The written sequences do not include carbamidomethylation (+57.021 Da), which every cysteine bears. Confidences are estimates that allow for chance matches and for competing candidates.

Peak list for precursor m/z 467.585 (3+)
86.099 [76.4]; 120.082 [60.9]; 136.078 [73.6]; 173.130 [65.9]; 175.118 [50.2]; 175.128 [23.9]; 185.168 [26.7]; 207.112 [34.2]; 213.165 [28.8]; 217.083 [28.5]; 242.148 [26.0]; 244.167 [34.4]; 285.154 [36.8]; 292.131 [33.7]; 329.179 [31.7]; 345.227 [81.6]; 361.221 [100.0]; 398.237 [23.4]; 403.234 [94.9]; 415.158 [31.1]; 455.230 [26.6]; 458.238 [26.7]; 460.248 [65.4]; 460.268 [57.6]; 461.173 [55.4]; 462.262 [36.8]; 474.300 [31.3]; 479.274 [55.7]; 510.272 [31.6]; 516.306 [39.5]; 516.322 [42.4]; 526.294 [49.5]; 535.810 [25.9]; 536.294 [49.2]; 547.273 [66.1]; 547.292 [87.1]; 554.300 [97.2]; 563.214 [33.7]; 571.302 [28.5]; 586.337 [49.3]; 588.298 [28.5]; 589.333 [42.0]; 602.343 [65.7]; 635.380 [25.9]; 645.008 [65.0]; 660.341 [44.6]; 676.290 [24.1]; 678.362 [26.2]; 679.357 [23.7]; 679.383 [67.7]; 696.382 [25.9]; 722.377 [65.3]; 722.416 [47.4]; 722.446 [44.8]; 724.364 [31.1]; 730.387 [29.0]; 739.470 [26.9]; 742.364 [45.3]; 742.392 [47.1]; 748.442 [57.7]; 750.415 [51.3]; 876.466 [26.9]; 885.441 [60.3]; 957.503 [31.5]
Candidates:
#1 TPQGAVPAYLLDR (prob. 0.99)
Calculated mass: 1399.7460 Da; Share of listed intensity explained: 26%; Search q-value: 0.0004; Source protein: Ribosome biogenesis protein NSA2 homolog (NSA2, O95478); Protein positions: 81-93; Protein's organism: Homo sapiens; Measured neutral mass: 1399.733 Da; Order taken from the database: T1-A5, L11-D12
Explained peaks: 175.118 [y1] | 403.234 [y3] | 516.306 [y4] | 679.383 [y5] | 750.415 [y6] | 455.230 [b5] | 554.300 [b6] | 722.377 [b8] | 885.441 [b9] | 526.294 [a6] | 86.099 [immonium L/I] | 136.078 [immonium Y]

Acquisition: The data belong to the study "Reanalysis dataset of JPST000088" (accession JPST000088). Taxonomy: Homo sapiens. Enzymatic digestion was performed using trypsin. Instrument | TripleTOF 5600.